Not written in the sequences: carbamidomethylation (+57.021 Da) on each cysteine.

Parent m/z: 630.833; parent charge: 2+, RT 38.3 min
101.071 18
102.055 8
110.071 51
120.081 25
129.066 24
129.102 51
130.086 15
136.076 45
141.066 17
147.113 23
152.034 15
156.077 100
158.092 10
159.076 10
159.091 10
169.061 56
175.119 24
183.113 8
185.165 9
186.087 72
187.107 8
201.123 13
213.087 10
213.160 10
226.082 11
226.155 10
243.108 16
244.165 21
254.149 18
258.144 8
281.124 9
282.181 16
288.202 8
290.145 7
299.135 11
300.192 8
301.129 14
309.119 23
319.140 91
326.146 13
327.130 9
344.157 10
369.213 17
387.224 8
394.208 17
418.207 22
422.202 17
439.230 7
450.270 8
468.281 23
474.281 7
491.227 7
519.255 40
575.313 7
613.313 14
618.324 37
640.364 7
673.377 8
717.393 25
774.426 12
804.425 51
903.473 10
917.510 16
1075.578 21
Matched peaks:
156.077: y1
319.140: y2
418.207: y3
519.255: y4
618.324: y5
717.393: y6
804.425: y7
917.510: y8
1075.578: y10
186.087: b2
243.108: b3
344.157: b4
301.129: y2-H2O
169.061: b2-NH3
226.082: b3-NH3
326.146: b4-H2O
327.130: b4-NH3
439.230: b5-H2O
158.092: a2
141.066: internal-GT-H2O
159.076: internal-GT
183.113: internal-LS-H2O
187.107: internal-SV
201.123: internal-LS
282.181: internal-LSV-H2O
300.192: internal-LSV
387.224: internal-SVVT
101.071: immonium Q
110.071: immonium H
136.076: immonium Y
Peptide matches: {"GQGTLSVVTVYH": "near certain"}
Elemental formula: C56H89N15O18
From protein: Complement C3 (C3, Q2UVX4)
Position in protein: 1337-1348
Specificity: one end was not made by the enzyme

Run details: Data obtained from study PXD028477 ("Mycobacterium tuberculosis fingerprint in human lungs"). Organisms in this study: Homo sapiens and Mycobacterium tuberculosis H37Rv. Conditions of this sample: material: exhaled breath condensate; extract: total protein, trypsin digest. Enzyme: trypsin. The instrument in this experiment was Q Exactive HF-X.